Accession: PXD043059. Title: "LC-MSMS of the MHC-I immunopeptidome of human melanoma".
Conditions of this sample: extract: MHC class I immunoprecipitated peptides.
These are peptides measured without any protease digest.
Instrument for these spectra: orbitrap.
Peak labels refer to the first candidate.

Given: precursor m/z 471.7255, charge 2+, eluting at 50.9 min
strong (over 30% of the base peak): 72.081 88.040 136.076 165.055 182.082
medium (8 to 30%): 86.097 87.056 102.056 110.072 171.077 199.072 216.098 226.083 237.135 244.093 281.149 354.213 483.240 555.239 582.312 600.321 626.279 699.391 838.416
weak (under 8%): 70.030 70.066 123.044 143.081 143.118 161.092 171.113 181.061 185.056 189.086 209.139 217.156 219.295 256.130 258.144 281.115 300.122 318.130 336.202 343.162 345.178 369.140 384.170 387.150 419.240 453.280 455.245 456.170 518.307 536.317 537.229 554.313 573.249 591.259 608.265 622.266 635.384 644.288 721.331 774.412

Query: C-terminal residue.
It is tyrosine (Y).

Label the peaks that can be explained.
182.082 is y1 | 281.149 is y2 | 189.086 is b2 | 318.130 is b3 | 591.259 is b6 | 171.077 is b2-18 | 300.122 is b3-18 | 387.150 is b4-18 | 573.249 is b6-18 | 644.288 is b7-18 | 161.092 is a2 | 258.144 is internal SVA | 345.178 is internal SSVA | 72.081 is V immonium | 102.056 is E immonium | 136.076 is Y immonium

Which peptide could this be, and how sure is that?
STESSVAVY
Estimated confidence: 99%

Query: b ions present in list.
b2, b3 and b6.

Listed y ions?
y1 and y2.

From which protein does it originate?
Asparagine--tRNA ligase, cytoplasmic (NARS1, O43776), residues 174 to 182.

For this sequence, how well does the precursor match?
+2.4 ppm, based on a calculated m/z of 471.7244.